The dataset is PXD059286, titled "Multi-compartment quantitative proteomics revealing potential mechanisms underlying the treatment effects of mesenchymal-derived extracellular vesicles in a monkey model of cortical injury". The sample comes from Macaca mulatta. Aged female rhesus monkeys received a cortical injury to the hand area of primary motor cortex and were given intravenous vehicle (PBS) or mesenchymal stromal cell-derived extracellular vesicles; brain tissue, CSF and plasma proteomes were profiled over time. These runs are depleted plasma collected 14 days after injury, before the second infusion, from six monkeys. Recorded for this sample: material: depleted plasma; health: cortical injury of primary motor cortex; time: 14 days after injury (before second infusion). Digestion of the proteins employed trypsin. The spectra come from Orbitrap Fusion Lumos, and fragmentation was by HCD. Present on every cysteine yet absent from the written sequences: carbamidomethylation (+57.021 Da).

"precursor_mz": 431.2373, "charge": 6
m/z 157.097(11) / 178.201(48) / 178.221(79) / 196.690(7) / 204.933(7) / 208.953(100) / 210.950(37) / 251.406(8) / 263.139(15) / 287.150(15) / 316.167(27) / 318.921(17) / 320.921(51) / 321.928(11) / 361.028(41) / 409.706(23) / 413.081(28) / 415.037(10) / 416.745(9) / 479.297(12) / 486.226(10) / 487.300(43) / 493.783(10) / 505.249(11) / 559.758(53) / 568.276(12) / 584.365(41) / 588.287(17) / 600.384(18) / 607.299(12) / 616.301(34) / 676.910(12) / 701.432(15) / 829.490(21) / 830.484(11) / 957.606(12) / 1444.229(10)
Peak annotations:
287.150	b2-NH3
479.297	y8(2+)
487.300	y4
559.758	b9(2+)
584.365	y10(2+)
600.384	y5
607.299	b10-H2O(2+)
616.301	b10(2+)
701.432	y6
829.490	y7
Leading candidate: FRCTVTHTDLPSPLKQTISRPK, very likely
Chemical formula: C113H188N34O33S
Precursor error: +0.1 ppm
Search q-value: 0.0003
Precursor neutral mass: 2581.380 Da
Order not fixed by the main ion series: F1-D9, P11-S12, P13-L14, S19-K22